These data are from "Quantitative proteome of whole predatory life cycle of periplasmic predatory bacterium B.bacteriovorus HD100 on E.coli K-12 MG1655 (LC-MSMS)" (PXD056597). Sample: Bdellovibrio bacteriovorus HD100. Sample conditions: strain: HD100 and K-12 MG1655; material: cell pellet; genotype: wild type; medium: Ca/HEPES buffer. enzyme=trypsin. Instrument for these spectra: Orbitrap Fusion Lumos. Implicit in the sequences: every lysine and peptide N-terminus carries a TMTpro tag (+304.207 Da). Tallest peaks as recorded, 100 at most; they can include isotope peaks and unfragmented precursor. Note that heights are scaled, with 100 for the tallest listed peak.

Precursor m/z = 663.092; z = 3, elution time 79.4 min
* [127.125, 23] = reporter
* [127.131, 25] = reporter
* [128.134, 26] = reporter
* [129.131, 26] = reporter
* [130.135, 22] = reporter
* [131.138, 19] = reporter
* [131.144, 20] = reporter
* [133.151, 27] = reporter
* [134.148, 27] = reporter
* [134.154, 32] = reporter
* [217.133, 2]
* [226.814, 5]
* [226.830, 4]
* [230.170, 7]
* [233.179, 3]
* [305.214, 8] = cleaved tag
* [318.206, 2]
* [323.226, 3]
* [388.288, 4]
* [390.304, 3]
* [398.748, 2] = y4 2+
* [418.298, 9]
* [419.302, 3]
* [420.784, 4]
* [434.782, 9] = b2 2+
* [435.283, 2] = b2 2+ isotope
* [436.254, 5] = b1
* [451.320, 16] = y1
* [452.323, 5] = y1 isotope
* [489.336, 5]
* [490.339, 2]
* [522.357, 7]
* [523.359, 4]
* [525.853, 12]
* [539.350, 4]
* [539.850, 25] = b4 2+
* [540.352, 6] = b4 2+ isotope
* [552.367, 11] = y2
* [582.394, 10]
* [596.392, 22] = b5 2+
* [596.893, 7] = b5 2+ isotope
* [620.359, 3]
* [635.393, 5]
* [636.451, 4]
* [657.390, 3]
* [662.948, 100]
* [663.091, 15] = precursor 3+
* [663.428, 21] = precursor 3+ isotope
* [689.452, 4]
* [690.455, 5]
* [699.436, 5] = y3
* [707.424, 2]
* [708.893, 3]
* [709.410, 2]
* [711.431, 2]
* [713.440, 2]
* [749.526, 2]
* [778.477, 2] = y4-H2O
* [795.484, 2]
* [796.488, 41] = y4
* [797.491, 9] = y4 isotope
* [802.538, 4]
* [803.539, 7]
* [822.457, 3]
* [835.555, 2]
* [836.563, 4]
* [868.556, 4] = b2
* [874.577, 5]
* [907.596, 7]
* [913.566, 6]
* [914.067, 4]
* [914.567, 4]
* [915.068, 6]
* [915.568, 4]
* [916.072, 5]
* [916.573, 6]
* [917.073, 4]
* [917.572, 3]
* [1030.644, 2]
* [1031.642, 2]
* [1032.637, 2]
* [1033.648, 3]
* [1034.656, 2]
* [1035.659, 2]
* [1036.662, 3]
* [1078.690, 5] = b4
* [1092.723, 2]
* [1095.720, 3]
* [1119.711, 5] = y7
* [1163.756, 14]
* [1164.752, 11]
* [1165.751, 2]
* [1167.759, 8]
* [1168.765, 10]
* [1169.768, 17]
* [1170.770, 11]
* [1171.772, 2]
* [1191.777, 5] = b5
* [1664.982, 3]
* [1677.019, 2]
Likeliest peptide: MKPLIPFTK (near certain)
Modified residues: only the fixed ones
Formula: C76[13C]21H162N14[15N]6O20S
Monoisotopic mass: 1986.2522 Da
Cleavages seen: 7 of 8
Protein match: DOMON-like domain-containing protein (Bd2499, Q6MKA7)
Position in protein: 1-9
Protein's organism: Bdellovibrio bacteriovorus
Measured neutral mass: 1986.254 Da